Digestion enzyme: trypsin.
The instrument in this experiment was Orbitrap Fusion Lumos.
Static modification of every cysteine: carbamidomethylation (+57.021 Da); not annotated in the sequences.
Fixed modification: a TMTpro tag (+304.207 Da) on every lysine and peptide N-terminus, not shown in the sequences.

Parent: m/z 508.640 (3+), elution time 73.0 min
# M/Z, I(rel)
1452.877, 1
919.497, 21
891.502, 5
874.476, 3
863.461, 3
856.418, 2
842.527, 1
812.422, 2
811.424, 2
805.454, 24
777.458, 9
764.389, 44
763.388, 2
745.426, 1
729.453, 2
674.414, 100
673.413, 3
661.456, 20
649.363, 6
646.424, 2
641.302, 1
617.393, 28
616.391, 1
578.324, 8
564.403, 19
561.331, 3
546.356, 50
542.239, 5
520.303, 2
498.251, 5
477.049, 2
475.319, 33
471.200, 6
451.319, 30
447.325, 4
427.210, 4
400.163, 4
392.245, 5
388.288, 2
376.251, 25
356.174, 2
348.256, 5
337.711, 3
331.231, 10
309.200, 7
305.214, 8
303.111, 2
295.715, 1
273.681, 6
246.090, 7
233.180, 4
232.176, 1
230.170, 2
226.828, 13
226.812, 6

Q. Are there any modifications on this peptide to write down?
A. Modifications to report: none.

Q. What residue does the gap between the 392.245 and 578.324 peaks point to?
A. Taking the difference yields 186.079, in agreement with tryptophan (W), residue mass 186.079.

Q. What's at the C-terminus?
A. Residue: lysine (K).

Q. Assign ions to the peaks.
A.
y1	451.319
y2	564.403
y3	661.456
y3++	331.231
b1	392.245
b2	578.324
b3	649.363
b4	764.389
b5	863.461
cleaved tag	305.214

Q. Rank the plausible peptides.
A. SWADVPLK (almost certain)

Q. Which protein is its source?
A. Methylmalonate-semialdehyde dehydrogenase (mmsA, Q6MMT9), residues 63 to 70.

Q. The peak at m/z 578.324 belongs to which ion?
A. The signal at m/z 578.324 is annotated b2: the first 2 residues (SW), charge 1+.

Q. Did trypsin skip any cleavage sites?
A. None present.

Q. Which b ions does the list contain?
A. b1, b2, b3, b4 and b5.